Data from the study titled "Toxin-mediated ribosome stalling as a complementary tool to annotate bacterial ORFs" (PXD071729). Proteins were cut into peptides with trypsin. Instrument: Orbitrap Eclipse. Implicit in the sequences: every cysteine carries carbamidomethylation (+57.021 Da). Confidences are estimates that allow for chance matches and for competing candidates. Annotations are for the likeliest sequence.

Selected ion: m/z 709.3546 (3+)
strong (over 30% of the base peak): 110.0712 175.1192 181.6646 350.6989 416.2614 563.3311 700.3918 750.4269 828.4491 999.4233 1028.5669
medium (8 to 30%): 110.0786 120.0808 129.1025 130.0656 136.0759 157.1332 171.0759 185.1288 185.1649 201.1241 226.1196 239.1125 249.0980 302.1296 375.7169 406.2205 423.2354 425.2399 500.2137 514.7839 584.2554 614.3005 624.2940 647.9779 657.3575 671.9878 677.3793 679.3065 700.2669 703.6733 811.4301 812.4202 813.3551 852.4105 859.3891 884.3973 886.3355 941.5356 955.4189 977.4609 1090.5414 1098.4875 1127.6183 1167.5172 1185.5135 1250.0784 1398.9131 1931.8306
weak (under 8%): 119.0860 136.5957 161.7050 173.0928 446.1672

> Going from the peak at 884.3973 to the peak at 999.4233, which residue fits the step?
Observed 115.0260, residue mass 115.0269, matched to aspartate (D).

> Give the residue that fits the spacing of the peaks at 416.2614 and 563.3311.
A gap of 147.0697 fits phenylalanine (F), residue mass 147.0684.

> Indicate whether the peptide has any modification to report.
The answer is no.

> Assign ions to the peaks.
  175.1192 y1 +R
  416.2614 y4 +GLA
  563.3311 y5 +F
  700.3918 y6 +H
  350.6989 y6^2+
  828.4491 y7 +Q
  941.5356 y8 +I
  1028.5669 y9 +S
  514.7839 y9^2+
  1127.6183 y10 +V
  657.3575 y12^2+ +AD
  852.4105 y15^2+ +CTE
  614.3005 y16^3+ +H
  647.9779 y17^3+ +T
  185.1288 b2 +IA
  423.2354 b4 +TH
  813.3551 b7 +CTE
  884.3973 b8 +A
  999.4233 b9 +D
  500.2137 b9^2+
  1098.4875 b10 +V
  1185.5135 b11 +S
  811.4301 y7-NH3
  406.2205 y7-NH3^2+
  1167.5172 b11-H2O
  584.2554 b11-H2O^2+
  157.1332 a2
  703.6733 prec-NH3^3+
  173.0928 int AT
  201.1241 int SI
  239.1125 int TH
  110.0712 immonium H
  120.0808 immonium F

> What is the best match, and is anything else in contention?
IATHCTEADVSIQHFGLAR (prob. 99%)